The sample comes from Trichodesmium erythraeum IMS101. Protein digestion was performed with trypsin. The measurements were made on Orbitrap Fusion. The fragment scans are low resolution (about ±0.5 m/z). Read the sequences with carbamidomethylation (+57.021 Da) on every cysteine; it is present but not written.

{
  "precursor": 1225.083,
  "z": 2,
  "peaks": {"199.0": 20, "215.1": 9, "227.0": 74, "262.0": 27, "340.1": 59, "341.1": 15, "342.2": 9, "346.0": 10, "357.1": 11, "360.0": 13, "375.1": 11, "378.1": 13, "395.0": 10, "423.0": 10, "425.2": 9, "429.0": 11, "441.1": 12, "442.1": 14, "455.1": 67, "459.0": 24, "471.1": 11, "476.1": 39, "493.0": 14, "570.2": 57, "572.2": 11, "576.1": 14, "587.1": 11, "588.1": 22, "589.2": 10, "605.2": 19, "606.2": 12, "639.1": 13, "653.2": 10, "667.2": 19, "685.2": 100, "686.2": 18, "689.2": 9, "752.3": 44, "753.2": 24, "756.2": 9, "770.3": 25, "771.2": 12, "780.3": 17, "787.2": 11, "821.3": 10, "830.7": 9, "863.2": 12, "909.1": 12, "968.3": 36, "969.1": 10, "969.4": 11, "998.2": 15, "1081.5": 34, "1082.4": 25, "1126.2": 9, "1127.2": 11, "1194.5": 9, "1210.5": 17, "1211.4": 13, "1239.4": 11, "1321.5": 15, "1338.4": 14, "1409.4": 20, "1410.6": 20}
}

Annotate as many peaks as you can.
262.0 y2 +DK, 375.1 y3 +I, 476.1 y4 +T, 605.2 y5 +E, 752.3 y6 +F, 968.3 y8 +SE, 1081.5 y9 +I, 1210.5 y10 +E, 340.1 b3 +ELP, 1239.4 b11, 357.1 y3-H2O, 1321.5 y11-NH3, 215.1 a2, 441.1 a4, 753.2 y6 13C, 969.1 y8 13C, 1082.4 y9 13C, 1211.4 y10 13C

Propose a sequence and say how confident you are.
{"ELPELDDDLAQEISEFETIDK": "99%"}

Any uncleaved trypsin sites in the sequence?
No, none.

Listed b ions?
b3 and b11.

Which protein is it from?
Trigger factor (tig, Q118P4), residues 259 to 279.

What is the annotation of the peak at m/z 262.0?
For m/z 262.0, the assignment is y2: the last 2 residues (DK), charge 1+.